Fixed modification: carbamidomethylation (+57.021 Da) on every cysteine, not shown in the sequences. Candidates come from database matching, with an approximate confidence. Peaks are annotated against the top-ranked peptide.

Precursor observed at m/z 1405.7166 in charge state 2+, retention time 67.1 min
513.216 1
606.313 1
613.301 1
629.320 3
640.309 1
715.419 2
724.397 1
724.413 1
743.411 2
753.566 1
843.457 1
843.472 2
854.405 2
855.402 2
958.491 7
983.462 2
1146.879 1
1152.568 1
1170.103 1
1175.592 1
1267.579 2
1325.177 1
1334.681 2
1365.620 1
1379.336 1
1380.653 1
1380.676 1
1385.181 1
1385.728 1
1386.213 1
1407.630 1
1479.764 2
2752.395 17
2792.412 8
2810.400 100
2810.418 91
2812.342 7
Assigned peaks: 854.405 is y7 | 1152.568 is y10 | 1267.579 is y11 | 1380.676 is y12 | 1479.764 is y13 | 629.320 is b7 | 843.457 is b9 | 958.491 is b10 | 1175.592 is y21-NH3 2+ | 724.397 is b8-H2O | 2810.418 is precursor
Call: GVSSLNALTDPLYVIDGLQTNATEYR (prob. 0.90)
Molecular formula: C123H196N32O43
Monoisotopic mass: 2809.4134 Da
Mass error: +1.9 ppm
Backbone bonds with an ion: 8 of 25
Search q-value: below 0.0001
Order not shown by the fragments: G1-A7, L8-T9, P11-Y13, G17-Q19, T20-R26

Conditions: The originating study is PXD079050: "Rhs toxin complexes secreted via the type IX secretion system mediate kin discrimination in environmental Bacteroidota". The sample was prepared from Chryseobacterium nematophagum. Recorded for this sample: material: culture supernatant (secreted proteins); genotype: wild type; time: overnight culture; extract: TCA precipitation. Proteins were digested with trypsin. The measurements were made on timsTOF HT.